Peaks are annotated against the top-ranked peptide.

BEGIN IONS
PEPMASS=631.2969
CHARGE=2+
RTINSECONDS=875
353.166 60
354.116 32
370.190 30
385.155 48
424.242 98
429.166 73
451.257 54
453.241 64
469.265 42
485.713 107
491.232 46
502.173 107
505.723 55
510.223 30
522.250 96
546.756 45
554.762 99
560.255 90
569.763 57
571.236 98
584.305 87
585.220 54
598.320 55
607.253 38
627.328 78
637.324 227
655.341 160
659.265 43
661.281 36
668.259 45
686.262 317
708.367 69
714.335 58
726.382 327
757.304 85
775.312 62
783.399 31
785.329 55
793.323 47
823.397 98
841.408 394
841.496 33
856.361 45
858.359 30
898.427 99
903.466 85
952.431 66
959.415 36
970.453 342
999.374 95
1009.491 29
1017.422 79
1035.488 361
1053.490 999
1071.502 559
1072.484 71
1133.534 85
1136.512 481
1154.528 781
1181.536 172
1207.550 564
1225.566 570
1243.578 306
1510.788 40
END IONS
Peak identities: y6 (607.25), y8 +DA (793.32), y11 +QLV (1133.53), b5 (584.31), b6 +A (655.34), b7 +A (726.38), b8 +D (841.41), b9 +E (970.45), b10 +T (1071.50), y8-H2O (775.31), b6-H2O (637.32), b7-H2O (708.37), b8-H2O (823.40), b9-H2O (952.43), b10-H2O (1053.49), b11-H2O (1154.53)
Match: QQLVDAADETTA (almost certain, 99%)
Cleavages seen: 8 of 11; Protein match: ATP-dependent RNA helicase cgh-1 (cgh-1, Q95YF3); Protein positions: 419-430; Protein's organism: Caenorhabditis elegans; Measured neutral mass: 1260.579 Da; Peptide ends: one end was not made by the enzyme; Residues the ladder does not order: Q2-V4, T11-A12

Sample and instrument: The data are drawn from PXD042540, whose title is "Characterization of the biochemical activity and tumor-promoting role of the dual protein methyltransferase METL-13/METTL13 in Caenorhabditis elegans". The sample was obtained from Caenorhabditis elegans. The study tests whether the C. elegans METTL13 ortholog METL-13 methylates elongation factor EEF-1A at the N-terminal G2 and at K55, as the human enzyme does. EEF-1A was enriched from wild-type and metl-13(tm6870) mutant worm extracts, and its methylation was measured by LC-MS/MS. Protein cleavage by Glu-C.